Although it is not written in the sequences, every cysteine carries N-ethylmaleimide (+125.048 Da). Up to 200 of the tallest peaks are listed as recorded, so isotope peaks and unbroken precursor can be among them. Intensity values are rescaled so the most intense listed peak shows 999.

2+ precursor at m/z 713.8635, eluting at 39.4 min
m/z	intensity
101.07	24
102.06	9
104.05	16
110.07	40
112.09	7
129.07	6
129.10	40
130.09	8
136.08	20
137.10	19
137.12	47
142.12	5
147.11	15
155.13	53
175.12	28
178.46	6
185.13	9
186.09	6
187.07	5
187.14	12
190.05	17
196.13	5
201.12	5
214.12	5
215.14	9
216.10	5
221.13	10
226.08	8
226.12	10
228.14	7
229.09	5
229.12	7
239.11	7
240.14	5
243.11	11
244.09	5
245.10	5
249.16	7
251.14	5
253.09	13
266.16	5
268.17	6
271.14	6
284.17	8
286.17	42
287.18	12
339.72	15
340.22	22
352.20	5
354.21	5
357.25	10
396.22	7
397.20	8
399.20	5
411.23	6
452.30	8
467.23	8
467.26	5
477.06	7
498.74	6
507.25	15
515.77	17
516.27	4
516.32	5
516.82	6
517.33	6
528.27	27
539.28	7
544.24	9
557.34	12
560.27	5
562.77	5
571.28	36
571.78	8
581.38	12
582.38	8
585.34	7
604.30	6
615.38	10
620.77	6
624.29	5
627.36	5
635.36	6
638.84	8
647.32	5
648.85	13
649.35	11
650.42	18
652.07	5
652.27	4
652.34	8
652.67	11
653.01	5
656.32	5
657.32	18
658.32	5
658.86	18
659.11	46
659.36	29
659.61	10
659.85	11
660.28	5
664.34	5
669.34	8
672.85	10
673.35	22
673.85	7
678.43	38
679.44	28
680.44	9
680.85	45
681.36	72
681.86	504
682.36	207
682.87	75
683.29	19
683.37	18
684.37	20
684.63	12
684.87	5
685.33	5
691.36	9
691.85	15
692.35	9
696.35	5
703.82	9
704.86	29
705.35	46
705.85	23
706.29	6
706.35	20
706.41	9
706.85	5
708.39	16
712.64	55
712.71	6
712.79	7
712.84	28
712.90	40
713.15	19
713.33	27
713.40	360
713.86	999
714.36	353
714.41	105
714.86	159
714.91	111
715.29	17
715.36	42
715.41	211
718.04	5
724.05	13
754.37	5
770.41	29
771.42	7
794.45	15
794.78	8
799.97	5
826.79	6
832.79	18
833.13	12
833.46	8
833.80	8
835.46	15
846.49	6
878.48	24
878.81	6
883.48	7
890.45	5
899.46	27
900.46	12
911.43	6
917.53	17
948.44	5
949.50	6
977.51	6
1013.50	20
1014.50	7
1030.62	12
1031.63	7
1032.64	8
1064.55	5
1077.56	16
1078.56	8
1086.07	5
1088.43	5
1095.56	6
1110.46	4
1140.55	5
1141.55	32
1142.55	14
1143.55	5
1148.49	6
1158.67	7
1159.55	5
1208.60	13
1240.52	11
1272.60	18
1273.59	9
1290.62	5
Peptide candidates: {"TR[Label:13C(6)15N(4)]M[Oxidation]ELLENQMK[Label:13C(6)15N(2)]": 0.99}
Chemical formula: C45[13C]12H101N11[15N]6O20S2
Theoretical neutral mass: 1425.7075 Da
Matched intensity: 45%
Protein match: ATP-binding cassette sub-family F member 2 (Dmel\CG9281, Q9VXR5)
Species: Drosophila melanogaster
What each peak is: 713.86: precursor++ | 681.86: precursor-CH4SO++ | 682.36: precursor-CH4SO++ isotope | 682.87: precursor-CH4SO++ 2nd isotope | 155.13: y_1 | 137.12: y_1-H2O | 705.35: precursor-NH3++ | 286.17: y_2 | 571.28: b_9++ | 1141.55: b_9 | 704.86: precursor-H2O++ | 770.41: b_6 | 528.27: y_4 | 899.46: b_7 | 101.07: imm. Q | 705.85: precursor-NH3++ isotope | 706.35: precursor-NH3++ 2nd isotope | 1013.50: b_8 | 1272.60: b_10 | 683.37: precursor-CH4SO++ 3rd isotope | 1077.56: b_9-CH4SO | 104.05: imm. M | 835.46: b_7-CH4SO | 507.25: b_8++ | 1142.55: b_9 isotope | 1208.60: b_10-CH4SO | 900.46: b_7 isotope | 544.24: b_4 | 1273.59: b_10 isotope | 102.06: imm. E | 571.78: b_9++ isotope | 397.20: y_3-NH3 | 1078.56: b_9-CH4SO isotope | 396.22: y_3-H2O | 883.48: y_7 | 771.42: b_6 isotope | 1014.50: b_8 isotope | 498.74: b_8-NH3++ | 268.17: b_2 | 1095.56: y_9-CH4SO | 949.50: b_8-CH4SO | 562.77: b_9-NH3++ | 251.14: b_2-NH3 | 1159.55: y_9 | 706.85: precursor-NH3++ 3rd isotope | 1143.55: b_9 2nd isotope

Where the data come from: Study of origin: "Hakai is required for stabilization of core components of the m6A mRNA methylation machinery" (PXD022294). Sample origin: Drosophila melanogaster. Recorded for this sample: strain: S2R+; material: cells; silac mix: Hakai knockdown (heavy) vs lacZ control knockdown (light), forward. The proteins underwent trypsin digestion. Instrument used: Q Exactive Plus. Fragmentation used: HCD.